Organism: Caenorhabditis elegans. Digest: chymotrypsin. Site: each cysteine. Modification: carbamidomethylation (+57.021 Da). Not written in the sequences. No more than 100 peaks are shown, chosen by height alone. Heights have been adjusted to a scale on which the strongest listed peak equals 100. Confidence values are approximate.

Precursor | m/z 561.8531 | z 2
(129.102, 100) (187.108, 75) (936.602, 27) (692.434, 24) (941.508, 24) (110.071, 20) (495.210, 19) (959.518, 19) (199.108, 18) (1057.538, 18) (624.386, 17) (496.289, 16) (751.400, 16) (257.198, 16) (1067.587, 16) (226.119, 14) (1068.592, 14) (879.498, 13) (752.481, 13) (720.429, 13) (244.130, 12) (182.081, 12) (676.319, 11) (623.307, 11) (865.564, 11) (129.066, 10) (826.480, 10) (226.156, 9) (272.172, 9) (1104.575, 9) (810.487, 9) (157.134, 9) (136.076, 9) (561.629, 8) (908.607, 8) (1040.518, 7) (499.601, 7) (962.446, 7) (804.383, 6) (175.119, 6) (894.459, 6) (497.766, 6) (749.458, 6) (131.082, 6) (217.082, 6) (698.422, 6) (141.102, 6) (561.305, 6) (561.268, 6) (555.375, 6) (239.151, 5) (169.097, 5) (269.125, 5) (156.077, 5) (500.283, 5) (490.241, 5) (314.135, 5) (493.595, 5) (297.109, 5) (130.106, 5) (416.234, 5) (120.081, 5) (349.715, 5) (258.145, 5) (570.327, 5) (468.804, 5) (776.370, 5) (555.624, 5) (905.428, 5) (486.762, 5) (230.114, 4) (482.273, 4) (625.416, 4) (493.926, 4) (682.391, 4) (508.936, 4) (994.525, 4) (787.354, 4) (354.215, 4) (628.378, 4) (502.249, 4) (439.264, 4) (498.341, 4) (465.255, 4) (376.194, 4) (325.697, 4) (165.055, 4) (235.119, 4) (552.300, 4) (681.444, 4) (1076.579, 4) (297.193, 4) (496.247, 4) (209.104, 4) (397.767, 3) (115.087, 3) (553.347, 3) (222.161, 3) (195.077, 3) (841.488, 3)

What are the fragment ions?
187.108  y2
936.602  b10
865.564  b9
810.487  y9
157.134  a2
908.607  a10
169.097  y2-H2O
258.145  y3
468.804  b10^2+
682.391  y8
498.341  b5
397.767  b8^2+
553.347  precursor-NH3^2+

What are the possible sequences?
ALKKGPKAAAPA - 99%

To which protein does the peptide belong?
Ribosome biogenesis protein NOP53 (Y39B6A.33, Q9NEU5), residues 117 to 128.

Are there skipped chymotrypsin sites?
The chain stayed uncut after L2, which makes 1.